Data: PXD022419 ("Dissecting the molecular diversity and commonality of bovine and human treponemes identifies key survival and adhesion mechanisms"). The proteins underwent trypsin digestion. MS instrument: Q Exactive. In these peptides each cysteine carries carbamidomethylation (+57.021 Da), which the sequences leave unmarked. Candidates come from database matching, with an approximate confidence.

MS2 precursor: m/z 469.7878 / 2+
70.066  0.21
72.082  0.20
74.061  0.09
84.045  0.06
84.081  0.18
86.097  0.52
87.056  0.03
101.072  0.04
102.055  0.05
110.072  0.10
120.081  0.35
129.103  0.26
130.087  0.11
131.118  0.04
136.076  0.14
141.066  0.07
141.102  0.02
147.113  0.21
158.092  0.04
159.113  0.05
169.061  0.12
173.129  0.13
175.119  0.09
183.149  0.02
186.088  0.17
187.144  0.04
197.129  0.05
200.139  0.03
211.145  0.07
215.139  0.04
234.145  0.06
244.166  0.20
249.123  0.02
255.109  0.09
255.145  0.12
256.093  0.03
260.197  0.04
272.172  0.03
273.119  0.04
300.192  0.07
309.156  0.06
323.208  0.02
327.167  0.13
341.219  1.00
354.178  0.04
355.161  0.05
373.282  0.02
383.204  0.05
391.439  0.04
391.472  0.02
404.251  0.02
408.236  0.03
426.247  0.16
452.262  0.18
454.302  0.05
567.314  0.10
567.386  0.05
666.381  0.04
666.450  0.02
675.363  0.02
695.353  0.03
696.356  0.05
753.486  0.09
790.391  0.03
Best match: ANSVIIPPK (confident)
Modified residues: none; Precursor error: +1.5 ppm; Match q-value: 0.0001; Order not fixed by the main ion series: A1-N2
Explained peaks:
70.066  0.21 (immonium P)
72.082  0.20 (immonium V)
74.061  0.09 (n/a)
84.045  0.06 (n/a)
84.081  0.18 (immonium K-NH3)
86.097  0.52 (immonium L/I)
87.056  0.03 (immonium N)
101.072  0.04 (n/a)
102.055  0.05 (n/a)
110.072  0.10 (n/a)
120.081  0.35 (n/a)
129.103  0.26 (y1-H2O+)
130.087  0.11 (y1-NH3+)
131.118  0.04 (n/a)
136.076  0.14 (n/a)
141.066  0.07 (n/a)
141.102  0.02 (n/a)
147.113  0.21 (y1+)
158.092  0.04 (a2+)
159.113  0.05 (n/a)
169.061  0.12 (b2-NH3+)
173.129  0.13 (n/a)
175.119  0.09 (n/a)
183.149  0.02 (int IP-CO)
186.088  0.17 (b2+)
187.144  0.04 (n/a)
197.129  0.05 (n/a)
200.139  0.03 (n/a)
211.145  0.07 (int IP)
215.139  0.04 (n/a)
234.145  0.06 (n/a)
244.166  0.20 (y2+)
249.123  0.02 (n/a)
255.109  0.09 (b3-H2O+)
255.145  0.12 (n/a)
256.093  0.03 (b3-NH3+)
260.197  0.04 (n/a)
272.172  0.03 (n/a)
273.119  0.04 (b3+)
300.192  0.07 (int SVI)
309.156  0.06 (n/a)
323.208  0.02 (y3-H2O+)
327.167  0.13 (n/a)
341.219  1.00 (y3+)
354.178  0.04 (b4-H2O+)
355.161  0.05 (b4-NH3+)
373.282  0.02 (n/a)
383.204  0.05 (n/a)
391.439  0.04 (n/a)
391.472  0.02 (n/a)
404.251  0.02 (n/a)
408.236  0.03 (n/a)
426.247  0.16 (n/a)
452.262  0.18 (n/a)
454.302  0.05 (y4+)
567.314  0.10 (n/a)
567.386  0.05 (y5+)
666.381  0.04 (n/a)
666.450  0.02 (y6+)
675.363  0.02 (n/a)
695.353  0.03 (n/a)
696.356  0.05 (n/a)
753.486  0.09 (y7+)
790.391  0.03 (n/a)